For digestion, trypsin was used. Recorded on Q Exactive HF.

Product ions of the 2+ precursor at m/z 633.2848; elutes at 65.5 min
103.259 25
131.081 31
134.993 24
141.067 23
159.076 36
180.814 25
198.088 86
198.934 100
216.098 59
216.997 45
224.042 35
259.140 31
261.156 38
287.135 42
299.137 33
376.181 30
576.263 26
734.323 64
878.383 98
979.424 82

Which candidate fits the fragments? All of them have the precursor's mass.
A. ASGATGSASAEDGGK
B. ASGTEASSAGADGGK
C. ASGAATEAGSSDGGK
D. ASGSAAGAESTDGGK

Choose A, ASGATGSASAEDGGK. The counts of b and y ions that match are 9 for A, 4 for B, 6 for C and 4 for D.

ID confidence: confident, 99%
Peak assignments: y3 at 261.156, y4 at 376.181, y6 at 576.263, y8 at 734.323, y10 at 878.383, y11 at 979.424, b2 at 159.076, b3 at 216.098, b4 at 287.135, b2-H2O at 141.067, b3-H2O at 198.088, a2 at 131.081, a4 at 259.140